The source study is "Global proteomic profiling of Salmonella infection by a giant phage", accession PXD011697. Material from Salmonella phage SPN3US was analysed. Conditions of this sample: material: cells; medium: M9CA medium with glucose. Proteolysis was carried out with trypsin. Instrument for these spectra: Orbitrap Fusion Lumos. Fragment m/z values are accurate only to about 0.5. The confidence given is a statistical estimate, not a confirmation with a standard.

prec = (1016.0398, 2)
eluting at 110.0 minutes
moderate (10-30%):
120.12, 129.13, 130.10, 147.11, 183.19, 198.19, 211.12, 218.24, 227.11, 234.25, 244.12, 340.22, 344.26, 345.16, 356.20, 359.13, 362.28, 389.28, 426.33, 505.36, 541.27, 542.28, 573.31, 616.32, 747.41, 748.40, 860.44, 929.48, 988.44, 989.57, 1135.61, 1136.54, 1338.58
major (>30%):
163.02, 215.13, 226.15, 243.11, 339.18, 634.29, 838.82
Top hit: LELPQLSDFGALLEE(me)QSK (probable, 85%); or LELPQLSDFGALLE(me)EQSK (unlikely, 5%)
Molecular formula: C91H147N21O31
Theoretical neutral mass: 2030.0572 Da
Error: +3.9 ppm
Matched intensity: 47%
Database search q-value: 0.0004
Stretches of unproven order: L1-E2, P4-D8, G10-A11
Fragment assignments under the best match: immonium F at 120.12 | y1-H2O at 129.13 | y1 at 147.11 | a2 at 215.13 | y2 at 234.25 | b2 at 243.11 | y3-H2O at 344.26 | y3-NH3 at 345.16 | b3 at 356.20 | y3 at 362.28 | y4 at 505.36 | y5-H2O at 616.32 | y5 at 634.29 | y6 at 747.41 | y6 iso1 at 748.40 | y15 2+ at 838.82 | y7 at 860.44 | y9 at 988.44 | y10 at 1135.61